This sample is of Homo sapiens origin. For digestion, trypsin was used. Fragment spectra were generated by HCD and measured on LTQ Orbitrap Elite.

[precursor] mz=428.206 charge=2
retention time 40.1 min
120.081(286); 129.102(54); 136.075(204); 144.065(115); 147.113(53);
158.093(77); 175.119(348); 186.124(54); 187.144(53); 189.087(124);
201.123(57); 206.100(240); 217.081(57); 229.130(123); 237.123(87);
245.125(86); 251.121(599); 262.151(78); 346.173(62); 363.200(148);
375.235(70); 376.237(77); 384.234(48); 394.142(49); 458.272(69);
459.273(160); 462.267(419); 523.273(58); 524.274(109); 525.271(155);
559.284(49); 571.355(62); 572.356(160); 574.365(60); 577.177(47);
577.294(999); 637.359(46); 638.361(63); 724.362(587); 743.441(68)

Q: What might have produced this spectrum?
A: MFDVTSR
Confidence: confident, 99%
Competing matches: none found

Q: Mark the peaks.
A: {"y1": 175.119, "y2": 262.151, "y3": 363.200, "y4": 462.267, "y5": 577.294, "y6": 724.362, "b3": 394.142, "y1-NH3": 158.093, "y2-NH3": 245.125, "y3-NH3": 346.173, "y5-H2O": 559.284, "a2": 251.121, "internal TS": 189.087, "internal VT": 201.123, "Imm-F": 120.081}

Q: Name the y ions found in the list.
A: y1, y2, y3, y4, y5 and y6.

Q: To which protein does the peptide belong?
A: GTP-binding nuclear protein Ran (RAN, P62826), residues 89 to 95.

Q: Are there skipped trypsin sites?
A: It has none.